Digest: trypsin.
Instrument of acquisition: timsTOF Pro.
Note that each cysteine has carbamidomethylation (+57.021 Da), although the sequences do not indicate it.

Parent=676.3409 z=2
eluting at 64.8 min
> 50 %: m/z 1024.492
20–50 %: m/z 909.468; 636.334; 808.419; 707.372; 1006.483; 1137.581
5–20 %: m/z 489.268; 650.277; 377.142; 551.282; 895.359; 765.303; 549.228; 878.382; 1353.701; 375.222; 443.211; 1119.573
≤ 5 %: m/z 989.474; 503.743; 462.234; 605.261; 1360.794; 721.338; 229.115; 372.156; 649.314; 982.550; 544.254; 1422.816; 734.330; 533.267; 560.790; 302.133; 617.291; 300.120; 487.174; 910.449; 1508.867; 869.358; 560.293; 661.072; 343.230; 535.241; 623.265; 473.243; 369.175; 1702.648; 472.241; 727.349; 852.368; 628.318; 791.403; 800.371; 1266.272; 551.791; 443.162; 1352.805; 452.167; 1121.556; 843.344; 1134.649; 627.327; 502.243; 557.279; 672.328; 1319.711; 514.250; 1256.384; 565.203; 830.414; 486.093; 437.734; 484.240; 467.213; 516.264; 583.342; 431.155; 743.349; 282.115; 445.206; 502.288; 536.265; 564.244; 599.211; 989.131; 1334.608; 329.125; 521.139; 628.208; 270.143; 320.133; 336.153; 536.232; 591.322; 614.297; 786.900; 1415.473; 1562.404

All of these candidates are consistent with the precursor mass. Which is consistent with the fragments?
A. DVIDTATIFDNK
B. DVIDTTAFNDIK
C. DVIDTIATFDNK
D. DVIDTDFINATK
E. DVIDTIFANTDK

B, that is, DVIDTTAFNDIK.

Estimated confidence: 99%
Peaks accounted for: 375.22 y3 | 443.21 b4 | 472.24 y4-NH3 | 489.27 y4 | 503.74 y9-H2O++ | 516.26 a5 | 544.25 b5 | 560.29 y10-H2O++ | 560.79 y10-H2O++ M+1 | 636.33 y5 | 707.37 y6 | 791.40 y7-NH3 | 808.42 y7 | 909.47 y8 | 1006.48 y9-H2O | 1024.49 y9 | 1119.57 y10-H2O | 1137.58 y10